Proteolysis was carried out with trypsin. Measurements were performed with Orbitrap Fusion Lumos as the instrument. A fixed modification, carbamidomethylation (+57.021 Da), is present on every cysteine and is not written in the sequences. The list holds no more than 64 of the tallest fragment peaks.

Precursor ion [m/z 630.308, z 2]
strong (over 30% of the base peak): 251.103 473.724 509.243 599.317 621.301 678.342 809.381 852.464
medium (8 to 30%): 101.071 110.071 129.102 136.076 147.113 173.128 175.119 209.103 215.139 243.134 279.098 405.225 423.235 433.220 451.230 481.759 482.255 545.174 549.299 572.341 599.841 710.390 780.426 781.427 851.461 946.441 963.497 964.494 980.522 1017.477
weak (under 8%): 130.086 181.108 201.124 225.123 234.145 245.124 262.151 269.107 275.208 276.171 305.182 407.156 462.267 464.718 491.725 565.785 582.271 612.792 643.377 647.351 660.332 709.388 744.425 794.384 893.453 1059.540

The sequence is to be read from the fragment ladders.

The precursor sits at m/z 630.308 with charge 2+, so the neutral mass is 1258.601 Da.

y ions read from the C-terminal end; the starting point is water plus a proton (19.018):
y1 175.119: +156.101 = R
y2 262.151: +87.032 = S
y4 462.267: +200.116 = a gap (could be L/I + S, or T + V, in either order)
y5 549.299: +87.032 = S
y6 678.342: +129.043 = E
y7 809.381: +131.039 = M
y8 946.441: +137.060 = H
y9 1017.477: +71.036 = A
How far from the last y ion to MH+? 242.13 = a gap (could be E + L/I, or K + N, in either order)

Here is the b series, read from the N-terminus and starting from a proton (1.007):
b2 243.134: +242.127 = a gap (could be E + L/I, or K + N, in either order)
b4 451.230: +208.096 = a gap (could be A + H, in either order)
b5 582.271: +131.041 = M

Partial sequence: [gap 242.127]AHMES[gap 200.116]SR.

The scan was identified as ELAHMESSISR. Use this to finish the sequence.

242.127 Da is EL, whose residues add up to 242.127.
200.116 Da is SI, whose residues add up to 200.116.
The whole peptide comes to 1258.598 Da, against 1258.601 measured.

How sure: confident, 99%
Marked peaks: 175.12 is y1; 262.15 is y2; 462.27 is y4; 549.30 is y5; 678.34 is y6; 809.38 is y7; 946.44 is y8; 473.72 is y8²⁺; 1017.48 is y9; 509.24 is y9²⁺; 565.79 is y10²⁺; 243.13 is b2; 451.23 is b4; 582.27 is b5; 245.12 is y2-NH3; 660.33 is y6-H2O; 464.72 is y8-H2O²⁺; 225.12 is b2-H2O; 433.22 is b4-H2O; 215.14 is a2; 423.24 is a4; 621.30 is parent-H2O²⁺; 173.13 is internal SI-CO; 181.11 is internal AH-CO; 201.12 is internal SI; 209.10 is internal AH; 269.11 is internal HM; 110.07 is imm. H
Probably mixed in: DYQAASEAFKK/2 at m/z 629.31, with 147.11 is y1; 275.21 is y2; 279.10 is b2; 407.16 is b3; 709.39 is y6; 780.43 is y7; 851.46 is y8